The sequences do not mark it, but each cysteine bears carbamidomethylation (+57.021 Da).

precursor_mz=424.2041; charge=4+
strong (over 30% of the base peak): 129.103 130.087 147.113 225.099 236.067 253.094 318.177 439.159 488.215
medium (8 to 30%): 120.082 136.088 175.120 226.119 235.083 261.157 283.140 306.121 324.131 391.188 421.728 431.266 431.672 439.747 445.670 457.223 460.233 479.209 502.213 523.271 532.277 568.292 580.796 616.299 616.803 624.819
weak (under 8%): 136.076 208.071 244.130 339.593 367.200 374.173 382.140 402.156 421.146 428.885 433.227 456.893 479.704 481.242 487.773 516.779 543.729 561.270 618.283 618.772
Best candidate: DHADSNIVIM[+15.9949]LIGNK and a potassium ion in place of a proton (+37.956 Da), position not fixed by the fragments [high]
Annotated peaks: {"129.103": "y1-18", "130.087": "y1-17", "147.113": "y1", "225.099": "a2", "235.083": "b2-18", "244.130": "y2-17", "253.094": "b2", "261.157": "y2", "306.121": "b3-18", "318.177": "y3", "324.131": "b3", "339.593": "b6^2", "431.266": "y4", "445.670": "b8^2", "502.213": "b9^2"}

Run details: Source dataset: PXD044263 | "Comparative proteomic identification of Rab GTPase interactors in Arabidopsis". The sample originates from Arabidopsis thaliana. For digestion, trypsin was used. Note that the instrument was Q Exactive.